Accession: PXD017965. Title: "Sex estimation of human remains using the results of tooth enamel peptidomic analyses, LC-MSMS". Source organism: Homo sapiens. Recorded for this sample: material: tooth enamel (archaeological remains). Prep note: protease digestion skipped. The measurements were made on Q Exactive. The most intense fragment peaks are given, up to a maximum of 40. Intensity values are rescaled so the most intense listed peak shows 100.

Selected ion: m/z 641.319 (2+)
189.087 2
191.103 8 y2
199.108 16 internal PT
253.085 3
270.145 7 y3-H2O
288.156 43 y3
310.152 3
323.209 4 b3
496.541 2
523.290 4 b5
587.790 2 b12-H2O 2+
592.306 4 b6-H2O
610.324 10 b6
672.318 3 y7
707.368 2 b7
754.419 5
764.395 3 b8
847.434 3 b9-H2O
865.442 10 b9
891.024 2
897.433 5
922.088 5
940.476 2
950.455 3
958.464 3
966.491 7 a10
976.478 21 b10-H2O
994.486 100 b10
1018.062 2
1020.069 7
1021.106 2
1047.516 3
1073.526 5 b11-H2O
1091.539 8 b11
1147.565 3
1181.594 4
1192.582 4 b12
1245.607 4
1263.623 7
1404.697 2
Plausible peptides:
  PPKAESPGTEPTA 99%
Mods: none | Chemical formula: C55H88N14O21 | Intensity explained: 79% | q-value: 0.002 | Species: Homo sapiens | Precursor neutral mass: 1280.623 Da